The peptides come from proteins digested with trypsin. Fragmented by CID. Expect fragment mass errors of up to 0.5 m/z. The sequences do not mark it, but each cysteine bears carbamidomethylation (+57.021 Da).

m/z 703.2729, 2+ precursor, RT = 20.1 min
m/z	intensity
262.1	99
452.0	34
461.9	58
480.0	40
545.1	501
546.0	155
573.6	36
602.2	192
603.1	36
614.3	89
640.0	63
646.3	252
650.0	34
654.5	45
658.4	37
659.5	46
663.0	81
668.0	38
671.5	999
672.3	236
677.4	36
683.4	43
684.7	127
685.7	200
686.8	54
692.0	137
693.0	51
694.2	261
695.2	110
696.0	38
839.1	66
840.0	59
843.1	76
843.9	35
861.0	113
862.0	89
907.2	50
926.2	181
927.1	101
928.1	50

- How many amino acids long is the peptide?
  Its length is 13 residues.

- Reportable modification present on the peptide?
  Yes - oxidation on M7 and oxidation on M8.

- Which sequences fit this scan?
  SDGGYSM(ox)M(ox)PGESR (99%)

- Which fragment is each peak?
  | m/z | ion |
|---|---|
| 262.1 | y2 |
| 545.1 | y5 |
| 692.0 | y6 |
| 839.1 | y7 |
| 926.2 | y8 |
| 573.6 | y10^2 |
| 602.2 | y11^2 |
| 480.0 | b5 |
| 861.0 | b8 |
| 461.9 | b5-H2O |
| 843.1 | b8-H2O |
| 452.0 | a5 |
| 694.2 | precursor-H2O^2 |
| 546.0 | y5 13C |
| 693.0 | y6 13C |
| 843.9 | b8-H2O 13C |
| 927.1 | y8 13C |

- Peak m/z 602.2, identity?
  The signal at m/z 602.2 corresponds to y11^2, namely the last 11 residues (GGYSMMPGESR), charge 2+.

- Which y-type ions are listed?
  y2, y5, y6, y7, y8, y10 and y11.